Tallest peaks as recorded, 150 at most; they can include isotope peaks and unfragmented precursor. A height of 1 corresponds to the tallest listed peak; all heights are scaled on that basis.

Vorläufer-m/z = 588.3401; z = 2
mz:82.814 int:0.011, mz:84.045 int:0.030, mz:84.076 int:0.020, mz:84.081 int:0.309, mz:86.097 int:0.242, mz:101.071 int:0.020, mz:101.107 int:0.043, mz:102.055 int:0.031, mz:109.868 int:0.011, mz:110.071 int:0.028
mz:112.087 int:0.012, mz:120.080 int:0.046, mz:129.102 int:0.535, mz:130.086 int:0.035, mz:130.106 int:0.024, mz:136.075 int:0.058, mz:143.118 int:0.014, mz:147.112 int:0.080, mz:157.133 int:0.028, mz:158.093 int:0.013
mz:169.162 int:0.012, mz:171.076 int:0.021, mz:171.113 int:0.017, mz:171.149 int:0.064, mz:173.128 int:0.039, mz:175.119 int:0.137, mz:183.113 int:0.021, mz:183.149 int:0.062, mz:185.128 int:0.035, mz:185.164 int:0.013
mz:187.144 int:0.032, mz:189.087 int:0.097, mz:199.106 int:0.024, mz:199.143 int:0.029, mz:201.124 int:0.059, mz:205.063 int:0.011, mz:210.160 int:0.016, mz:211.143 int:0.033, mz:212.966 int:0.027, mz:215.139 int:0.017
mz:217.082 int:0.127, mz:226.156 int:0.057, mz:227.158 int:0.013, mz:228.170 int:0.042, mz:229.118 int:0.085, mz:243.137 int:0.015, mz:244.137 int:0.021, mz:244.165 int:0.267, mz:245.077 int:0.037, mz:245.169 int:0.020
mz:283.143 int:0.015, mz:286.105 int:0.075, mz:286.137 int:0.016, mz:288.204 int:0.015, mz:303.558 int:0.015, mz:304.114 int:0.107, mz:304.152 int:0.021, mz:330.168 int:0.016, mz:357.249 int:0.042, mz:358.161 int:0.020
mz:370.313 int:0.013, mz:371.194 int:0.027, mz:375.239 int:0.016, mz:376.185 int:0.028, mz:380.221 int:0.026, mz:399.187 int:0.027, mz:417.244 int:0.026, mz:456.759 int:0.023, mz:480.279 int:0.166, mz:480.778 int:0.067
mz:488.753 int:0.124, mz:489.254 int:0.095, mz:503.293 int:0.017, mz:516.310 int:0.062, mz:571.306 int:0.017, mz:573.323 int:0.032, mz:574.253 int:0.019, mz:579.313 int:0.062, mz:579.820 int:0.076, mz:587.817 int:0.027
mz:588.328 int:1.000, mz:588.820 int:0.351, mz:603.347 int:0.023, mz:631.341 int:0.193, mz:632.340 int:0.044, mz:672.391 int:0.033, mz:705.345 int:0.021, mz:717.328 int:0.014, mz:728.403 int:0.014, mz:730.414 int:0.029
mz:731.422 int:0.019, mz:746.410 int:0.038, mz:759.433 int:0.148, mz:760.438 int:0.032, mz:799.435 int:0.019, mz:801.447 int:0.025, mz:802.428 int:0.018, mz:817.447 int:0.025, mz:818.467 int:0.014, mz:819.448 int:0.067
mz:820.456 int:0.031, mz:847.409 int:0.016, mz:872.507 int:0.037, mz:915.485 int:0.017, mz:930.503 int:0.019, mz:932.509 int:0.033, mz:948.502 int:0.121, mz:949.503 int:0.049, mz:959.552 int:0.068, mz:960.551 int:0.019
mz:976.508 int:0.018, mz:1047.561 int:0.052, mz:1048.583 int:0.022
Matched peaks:
mz,ion
147.11,y1 +K
244.17,y2 +P
357.25,y3 +L
573.32,y5 +SE
672.39,y6 +V
948.50,y8 +EF
1047.56,y9 +V
228.17,b2 +KV
603.35,b5 +EFV
932.51,b8 +SEL
129.10,y1-18
130.09,y1-17
226.16,y2-18
801.45,y7-18
802.43,y7-17
930.50,y8-18
210.16,b2-18
211.14,b2-17
915.49,b8-17
101.11,a1
579.82,precursor-17^2+
330.17,internal-SEL
376.19,internal-VEF
84.05,immonium E-18
84.08,immonium K-17
86.10,immonium L/I
102.06,immonium E
120.08,immonium F
130.11,y1-18 isotope
227.16,y2-18 isotope
245.17,y2 isotope
949.50,y8 isotope
Best candidate: KVEFVSELPK
Confidence: fairly confident, 90%
PTMs: none; Theoretical neutral mass: 1174.6598 Da; Share of listed intensity explained: 35%; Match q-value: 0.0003; Protein: Acyl-coenzyme A synthetase ACSM1, mitochondrial (ACSM1, Q9BEA2); Position in protein: 549-558; Protein's organism: Bos taurus; Neutral mass: 1174.666 Da
Likely interfering peptide: SESLKDVLER [z=2] - y1 175.12, b2 217.08, b3 304.11, y3 417.24, y4 516.31, y5 631.34, y6 759.43, y8 959.55

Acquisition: Source organism: Bos taurus. The sample: strain: German Holstein; material: kidney cortex and medulla; medium: total mixed ration, 15% crude protein. Proteolysis: trypsin. Spectra were acquired on Q Exactive HF.